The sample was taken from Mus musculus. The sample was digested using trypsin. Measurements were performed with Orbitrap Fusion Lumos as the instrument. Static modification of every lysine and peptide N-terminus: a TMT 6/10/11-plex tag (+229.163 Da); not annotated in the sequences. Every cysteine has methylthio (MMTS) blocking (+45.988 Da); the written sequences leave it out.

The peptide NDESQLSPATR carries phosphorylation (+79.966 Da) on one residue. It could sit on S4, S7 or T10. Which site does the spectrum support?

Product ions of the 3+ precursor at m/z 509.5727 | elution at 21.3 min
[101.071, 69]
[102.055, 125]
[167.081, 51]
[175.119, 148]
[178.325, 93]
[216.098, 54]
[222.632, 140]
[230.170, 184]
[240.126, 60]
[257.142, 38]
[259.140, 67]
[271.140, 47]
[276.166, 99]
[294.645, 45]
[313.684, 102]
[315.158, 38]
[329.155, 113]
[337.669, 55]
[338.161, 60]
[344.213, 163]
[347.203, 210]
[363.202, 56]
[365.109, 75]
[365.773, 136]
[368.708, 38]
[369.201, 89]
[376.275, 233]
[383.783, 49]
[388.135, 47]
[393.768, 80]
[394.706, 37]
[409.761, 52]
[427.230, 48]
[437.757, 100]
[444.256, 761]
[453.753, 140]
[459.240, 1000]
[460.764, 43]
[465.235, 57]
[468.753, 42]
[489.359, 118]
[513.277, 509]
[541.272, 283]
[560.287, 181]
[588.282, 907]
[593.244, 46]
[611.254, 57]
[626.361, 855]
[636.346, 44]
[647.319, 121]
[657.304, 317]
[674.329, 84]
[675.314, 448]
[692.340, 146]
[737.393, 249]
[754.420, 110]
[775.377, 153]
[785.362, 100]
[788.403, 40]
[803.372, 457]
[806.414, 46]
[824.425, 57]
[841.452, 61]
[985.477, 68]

On the basis of y5+ at 611.254, b4+ at 675.314 and b5+ at 803.372, the site that fits is S7, not S4. Putting the modification on S7 matches y4++ at 222.632, y3+ at 347.203 and y4+ at 444.256; putting it on T10 does not. The residue carrying it is S7: NDESQLS[Phospho]PATR.

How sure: near certain, 99%
Ions assigned: y1+ (175.119) | y2+ (276.166) | y3+ (347.203) | y4+ (444.256) | y4++ (222.632) | y5+ (611.254) | b1+ (344.213) | b2+ (459.240) | b3+ (588.282) | b4+ (675.314) | b5+ (803.372) | y2-NH3+ (259.140) | y4-NH3+ (427.230) | y5-H3PO4+ (513.277) | y5-H2O+ (593.244) | y5-H3PO4++ (257.142) | y6-H3PO4+ (626.361) | y6-H3PO4++ (313.684) | y7-H3PO4+ (754.420) | y8-H3PO4+ (841.452) | b4-H2O+ (657.304) | b5-H2O+ (785.362) | b7-H3PO4+ (985.477) | a3+ (560.287) | a4+ (647.319) | a5+ (775.377) | internal-SQ (216.098) | imm Q (101.071) | imm E (102.055) | whole tag (230.170)